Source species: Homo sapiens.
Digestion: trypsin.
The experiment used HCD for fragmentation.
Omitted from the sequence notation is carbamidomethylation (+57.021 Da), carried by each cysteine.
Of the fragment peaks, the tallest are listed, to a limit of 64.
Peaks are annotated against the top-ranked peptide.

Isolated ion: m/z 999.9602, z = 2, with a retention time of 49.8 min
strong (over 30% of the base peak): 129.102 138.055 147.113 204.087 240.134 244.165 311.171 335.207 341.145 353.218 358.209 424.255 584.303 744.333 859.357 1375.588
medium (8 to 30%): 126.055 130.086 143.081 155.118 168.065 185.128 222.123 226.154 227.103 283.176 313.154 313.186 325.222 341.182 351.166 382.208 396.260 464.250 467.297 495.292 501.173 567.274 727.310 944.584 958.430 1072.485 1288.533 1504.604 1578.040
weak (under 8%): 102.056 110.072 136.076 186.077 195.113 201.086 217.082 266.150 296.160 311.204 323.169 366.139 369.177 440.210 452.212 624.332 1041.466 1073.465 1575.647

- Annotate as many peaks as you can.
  {"147.113": "y1 +K", "244.165": "y2 +P", "358.209": "y3 +N", "584.303": "y5 +PE", "744.333": "y6 +C", "859.357": "y7 +D", "958.430": "y8 +V", "1072.485": "y9 +N", "1288.533": "y11 +SE", "1375.588": "y12 +S", "1504.604": "y13 +E", "1575.647": "y14 +A", "240.134": "b2 +[Gln->pyro-Glu]-QK", "353.218": "b3 +I", "424.255": "b4 +A", "495.292": "b5 +A", "624.332": "b6 +E", "129.102": "y1-18", "130.086": "y1-17", "226.154": "y2-18", "341.182": "y3-17", "567.274": "y5-17", "727.310": "y6-17", "222.123": "b2-18", "335.207": "b3-18", "325.222": "a3", "396.260": "a4", "467.297": "a5", "143.081": "int(AA)", "185.128": "int(IA)", "201.086": "int(AE)", "217.082": "int(ES)", "227.103": "int(PE)", "341.145": "int(PEN)", "501.173": "int(CPEN)", "102.056": "imm E"}

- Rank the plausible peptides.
  1. [Gln->pyro-Glu]-QKIAAESSENVDCPENPK (prob. 0.99)

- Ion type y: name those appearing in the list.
  y1, y2, y3, y5, y6, y7, y8, y9, y11, y12, y13 and y14.

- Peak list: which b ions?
  b2, b3, b4, b5 and b6.

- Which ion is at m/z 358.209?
  The ion observed at m/z 358.209 is y3. It represents the last 3 residues (NPK), charge 1+.

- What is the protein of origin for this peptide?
  Leucine-rich repeat flightless-interacting protein 1 (LRRFIP1, Q32MZ4), residues 632 to 649.